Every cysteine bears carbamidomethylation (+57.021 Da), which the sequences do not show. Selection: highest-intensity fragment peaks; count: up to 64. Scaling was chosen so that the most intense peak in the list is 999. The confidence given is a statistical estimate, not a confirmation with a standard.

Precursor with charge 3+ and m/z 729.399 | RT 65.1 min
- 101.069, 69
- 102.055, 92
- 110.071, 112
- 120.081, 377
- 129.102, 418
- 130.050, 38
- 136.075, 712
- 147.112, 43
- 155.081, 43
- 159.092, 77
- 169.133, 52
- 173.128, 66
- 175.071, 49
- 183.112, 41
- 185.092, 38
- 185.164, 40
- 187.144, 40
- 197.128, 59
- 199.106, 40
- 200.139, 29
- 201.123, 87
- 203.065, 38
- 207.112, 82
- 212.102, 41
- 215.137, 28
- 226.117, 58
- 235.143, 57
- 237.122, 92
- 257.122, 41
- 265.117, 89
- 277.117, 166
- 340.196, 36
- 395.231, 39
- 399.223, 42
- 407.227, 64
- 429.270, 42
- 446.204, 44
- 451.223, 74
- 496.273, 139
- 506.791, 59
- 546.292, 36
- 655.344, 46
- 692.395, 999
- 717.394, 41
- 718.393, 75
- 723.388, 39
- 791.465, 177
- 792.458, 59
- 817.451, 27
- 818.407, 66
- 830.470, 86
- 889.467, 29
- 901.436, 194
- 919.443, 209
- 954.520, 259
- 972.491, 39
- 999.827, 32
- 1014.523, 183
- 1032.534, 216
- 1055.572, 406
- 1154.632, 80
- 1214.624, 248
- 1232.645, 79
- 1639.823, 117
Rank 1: DSPNKLYTLVTYVPVTTFK
Estimated confidence: 0.99
Elemental formula: C103H160N22O30
Calculated mass: 2185.1671 Da
Share of listed intensity explained: 78%
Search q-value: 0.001
Taxon: Mus musculus
Matched peaks:
- 120.081: immonium F
- 129.102: y1-H2O
- 136.075: immonium Y
- 147.112: y1
- 169.133: int. VP-CO
- 173.128: int. VT-CO
- 175.071: a2
- 183.112: int. VT-H2O
- 185.092: int. SP
- 187.144: int. TL-CO
- 197.128: int. VP
- 201.123: int. VT
- 203.065: b2
- 212.102: int. PN
- 215.137: int. TL
- 237.122: int. YT-CO
- 265.117: int. YT
- 340.196: int. PNK
- 395.231: y3
- 399.223: int. PVTT
- 451.223: b8-H2O++
- 496.273: y4
- 546.292: int. PVTTF
- 655.344: b6
- 692.395: y6
- 717.394: int. PNKLYT
- 723.388: precursor-H2O+++
- 791.465: y7
- 818.407: b7
- 901.436: b8-H2O
- 919.443: b8
- 954.520: y8
- 1014.523: b9-H2O
- 1032.534: b9
- 1055.572: y9
- 1154.632: y10
- 1214.624: b11-H2O
- 1232.645: b11

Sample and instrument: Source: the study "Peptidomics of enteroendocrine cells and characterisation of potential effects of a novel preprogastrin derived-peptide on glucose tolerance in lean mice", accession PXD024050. The material is from Mus musculus. Data were acquired on peptides that had not been treated with a protease. MS instrument: Q Exactive.